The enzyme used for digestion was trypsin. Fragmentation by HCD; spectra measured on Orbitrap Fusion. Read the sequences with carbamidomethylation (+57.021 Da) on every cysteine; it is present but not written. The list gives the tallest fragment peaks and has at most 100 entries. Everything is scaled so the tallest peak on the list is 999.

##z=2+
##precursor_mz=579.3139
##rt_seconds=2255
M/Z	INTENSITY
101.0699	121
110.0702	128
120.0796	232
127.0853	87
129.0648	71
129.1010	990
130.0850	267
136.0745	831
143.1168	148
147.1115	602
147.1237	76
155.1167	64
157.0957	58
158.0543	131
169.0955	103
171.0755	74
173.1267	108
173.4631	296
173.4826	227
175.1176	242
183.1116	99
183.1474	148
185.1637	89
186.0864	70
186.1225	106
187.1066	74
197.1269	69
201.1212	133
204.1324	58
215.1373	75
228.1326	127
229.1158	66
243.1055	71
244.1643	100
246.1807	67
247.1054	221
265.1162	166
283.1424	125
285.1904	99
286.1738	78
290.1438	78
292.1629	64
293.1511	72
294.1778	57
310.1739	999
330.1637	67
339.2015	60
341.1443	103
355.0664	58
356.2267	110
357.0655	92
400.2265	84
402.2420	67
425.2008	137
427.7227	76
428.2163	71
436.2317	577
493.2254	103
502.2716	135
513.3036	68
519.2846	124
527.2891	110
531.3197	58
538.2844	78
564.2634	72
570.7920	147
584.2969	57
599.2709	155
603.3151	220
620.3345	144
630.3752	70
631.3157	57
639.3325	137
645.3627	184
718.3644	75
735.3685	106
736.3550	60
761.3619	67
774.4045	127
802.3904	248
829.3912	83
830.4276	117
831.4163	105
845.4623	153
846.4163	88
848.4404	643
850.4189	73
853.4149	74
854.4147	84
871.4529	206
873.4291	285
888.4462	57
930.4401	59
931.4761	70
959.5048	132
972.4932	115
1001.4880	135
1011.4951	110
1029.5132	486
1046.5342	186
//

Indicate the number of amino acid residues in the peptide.
Peptide length = 10 residues.

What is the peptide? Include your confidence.
KGVAYTIDYK
Assignment confidence: 99%
Not ruled out: none in contention

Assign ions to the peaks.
{"y1-H2O+": 129.1010, "y1-NH3+": 130.0850, "immonium Y": 136.0745, "y1+": 147.1115, "int(GV)": 157.0957, "b2-NH3+": 169.0955, "b2+": 186.1225, "int(TI-H2O)": 197.1269, "int(ID-CO)": 201.1212, "int(TI)": 215.1373, "int(GVA)": 228.1326, "int(ID)": 229.1158, "int(YT-H2O)": 247.1054, "int(YT)": 265.1162, "b3+": 285.1904, "y2-H2O+": 292.1629, "y2-NH3+": 293.1511, "y2+": 310.1739, "int(TID)": 330.1637, "b4-NH3+": 339.2015, "b4+": 356.2267, "y3+": 425.2008, "y7-H2O++": 428.2163, "int(YTID)": 493.2254, "b5+": 519.2846, "y4+": 538.2844, "precursor-NH3++": 570.7920, "b6-NH3+": 603.3151, "b6+": 620.3345, "y5+": 639.3325, "y6+": 802.3904, "b8-H2O+": 830.4276, "b8-NH3+": 831.4163, "b8+": 848.4404, "y7+": 873.4291, "y8+": 972.4932, "b9+": 1011.4951, "y9+": 1029.5132}

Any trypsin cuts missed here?
1 skipped, after K1.

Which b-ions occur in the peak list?
b2, b3, b4, b5, b6, b8 and b9.

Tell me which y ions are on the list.
y1, y2, y3, y4, y5, y6, y7, y8 and y9.

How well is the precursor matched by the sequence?
Theoretical m/z 579.3137; mass error +0.4 ppm.